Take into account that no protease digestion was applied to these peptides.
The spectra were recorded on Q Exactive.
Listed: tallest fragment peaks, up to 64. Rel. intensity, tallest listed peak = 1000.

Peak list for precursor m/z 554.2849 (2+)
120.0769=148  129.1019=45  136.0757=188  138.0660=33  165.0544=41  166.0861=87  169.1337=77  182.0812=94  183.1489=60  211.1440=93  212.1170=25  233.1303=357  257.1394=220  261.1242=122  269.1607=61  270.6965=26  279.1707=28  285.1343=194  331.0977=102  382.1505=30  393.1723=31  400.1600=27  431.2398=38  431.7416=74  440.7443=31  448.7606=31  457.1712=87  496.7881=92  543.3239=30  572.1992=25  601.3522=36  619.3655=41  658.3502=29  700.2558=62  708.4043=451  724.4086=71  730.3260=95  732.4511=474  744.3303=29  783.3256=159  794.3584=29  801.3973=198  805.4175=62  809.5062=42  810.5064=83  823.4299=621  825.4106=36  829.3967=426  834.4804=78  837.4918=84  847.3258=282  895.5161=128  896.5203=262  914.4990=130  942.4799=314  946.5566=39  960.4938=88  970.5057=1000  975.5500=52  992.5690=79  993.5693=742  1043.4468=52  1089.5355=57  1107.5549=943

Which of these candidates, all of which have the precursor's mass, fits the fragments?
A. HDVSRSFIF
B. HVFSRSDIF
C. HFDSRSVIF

Answer: C
Per candidate, the matched b and y ions number 5 for A, 5 for B and 10 for C.

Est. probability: 0.99
Assignments:
- y1, 166.0861
- y2, 279.1707
- y6, 708.4043
- y7, 823.4299
- y8, 970.5057
- b2, 285.1343
- b3, 400.1600
- b6, 730.3260
- b7, 829.3967
- b8, 942.4799
- y7-H2O, 805.4175
- b3-H2O, 382.1505
- a2, 257.1394
- a7, 801.3973
- precursor, 1107.5549
Looks chimeric with: IPYPRPIHL (2+, m/z 553.33): b2 211.1440, y2 269.1607, b6 724.4086, y6 732.4511, y7 895.5161, y8 992.5690